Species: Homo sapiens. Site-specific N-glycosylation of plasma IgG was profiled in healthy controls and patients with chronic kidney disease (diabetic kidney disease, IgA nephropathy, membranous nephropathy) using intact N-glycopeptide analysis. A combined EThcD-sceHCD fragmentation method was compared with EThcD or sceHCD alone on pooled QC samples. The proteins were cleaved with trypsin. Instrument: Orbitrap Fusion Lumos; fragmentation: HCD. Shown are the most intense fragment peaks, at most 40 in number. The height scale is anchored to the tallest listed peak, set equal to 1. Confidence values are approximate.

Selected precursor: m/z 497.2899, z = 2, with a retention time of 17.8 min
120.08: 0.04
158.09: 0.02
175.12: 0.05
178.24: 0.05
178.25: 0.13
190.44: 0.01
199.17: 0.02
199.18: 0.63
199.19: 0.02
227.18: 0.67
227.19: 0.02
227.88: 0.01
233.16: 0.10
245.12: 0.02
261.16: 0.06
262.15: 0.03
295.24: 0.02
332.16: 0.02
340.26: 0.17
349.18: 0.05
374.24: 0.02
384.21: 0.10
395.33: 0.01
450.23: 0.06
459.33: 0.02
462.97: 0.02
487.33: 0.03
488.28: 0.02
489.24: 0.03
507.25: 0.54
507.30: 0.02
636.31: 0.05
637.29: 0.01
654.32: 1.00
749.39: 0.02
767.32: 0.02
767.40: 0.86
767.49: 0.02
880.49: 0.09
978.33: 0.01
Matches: no reliable match
Precursor neutral mass: 992.565 Da